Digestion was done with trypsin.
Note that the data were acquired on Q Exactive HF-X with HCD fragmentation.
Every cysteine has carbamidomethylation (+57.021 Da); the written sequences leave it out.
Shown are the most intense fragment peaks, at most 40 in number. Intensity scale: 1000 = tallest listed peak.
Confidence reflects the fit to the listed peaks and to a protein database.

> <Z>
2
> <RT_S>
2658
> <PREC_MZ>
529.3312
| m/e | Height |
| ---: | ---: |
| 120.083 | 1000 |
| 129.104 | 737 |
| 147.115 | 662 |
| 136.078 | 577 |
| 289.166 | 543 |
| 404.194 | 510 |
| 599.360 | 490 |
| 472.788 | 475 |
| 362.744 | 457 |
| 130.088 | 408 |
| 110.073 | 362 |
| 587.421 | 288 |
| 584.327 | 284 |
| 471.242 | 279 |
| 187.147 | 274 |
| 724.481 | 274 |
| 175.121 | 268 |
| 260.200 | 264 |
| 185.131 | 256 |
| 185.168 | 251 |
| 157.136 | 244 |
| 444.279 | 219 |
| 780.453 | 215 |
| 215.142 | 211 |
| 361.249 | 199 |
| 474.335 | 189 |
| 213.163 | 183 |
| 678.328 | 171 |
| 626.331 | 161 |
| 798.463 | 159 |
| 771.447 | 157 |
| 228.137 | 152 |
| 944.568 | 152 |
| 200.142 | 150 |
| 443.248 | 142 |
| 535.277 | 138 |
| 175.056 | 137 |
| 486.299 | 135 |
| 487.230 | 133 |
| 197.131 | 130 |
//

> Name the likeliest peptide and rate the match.
LGYHIITLK - 99%

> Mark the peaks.
- imm(H), 110.07
- y1-H2O, 129.10
- y1-NH3, 130.09
- imm(Y), 136.08
- y1, 147.12
- int(IT-CO), 187.15
- int(IT-H2O), 197.13
- int(IT), 215.14
- y2, 260.20
- y3, 361.25
- y6++, 362.74
- a4, 443.25
- y7++, 444.28
- b4, 471.24
- y8++, 472.79
- y4, 474.34
- b5, 584.33
- y5, 587.42
- y6, 724.48
- b7-H2O, 780.45
- b7, 798.46
- y8, 944.57

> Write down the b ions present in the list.
b4, b5 and b7.

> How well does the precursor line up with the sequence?
Since the calculated m/z is 529.3239, the error works out to +13.9 ppm.